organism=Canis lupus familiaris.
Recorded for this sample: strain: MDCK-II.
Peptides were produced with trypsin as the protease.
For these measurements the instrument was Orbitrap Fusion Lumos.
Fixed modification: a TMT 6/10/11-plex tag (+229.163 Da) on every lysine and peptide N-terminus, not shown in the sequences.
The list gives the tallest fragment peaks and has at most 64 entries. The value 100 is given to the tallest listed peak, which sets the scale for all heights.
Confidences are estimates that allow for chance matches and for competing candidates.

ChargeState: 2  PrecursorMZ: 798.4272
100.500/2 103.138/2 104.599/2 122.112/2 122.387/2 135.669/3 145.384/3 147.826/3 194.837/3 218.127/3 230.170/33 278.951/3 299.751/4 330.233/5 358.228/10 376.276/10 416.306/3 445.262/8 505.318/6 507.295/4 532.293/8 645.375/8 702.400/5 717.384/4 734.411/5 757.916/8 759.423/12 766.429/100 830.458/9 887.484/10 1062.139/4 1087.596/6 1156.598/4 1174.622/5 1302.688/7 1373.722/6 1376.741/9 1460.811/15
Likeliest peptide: QSSINAM[Oxidation]NEK (0.99)
Monoisotopic mass: 1594.8391 Da
Error: +0.5 ppm
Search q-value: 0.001
Source protein: Dystonin (DST, A0A8C0N4J9)
Position in protein: 4396-4405
Neutral mass: 1594.840 Da
Stretches of unproven order: M7-N8
Peak annotations: 230.170 (tag ion) | 330.233 (a1+) | 358.228 (b1+) | 376.276 (y1+) | 445.262 (b2+) | 505.318 (y2+) | 532.293 (b3+) | 645.375 (b4+) | 702.400 (y4-CH4SO+) | 759.423 (b5+) | 766.429 (prec-CH4SO++) | 830.458 (b6+) | 887.484 (y6-CH4SO+) | 1087.596 (y8-CH4SO+) | 1174.622 (y9-CH4SO+)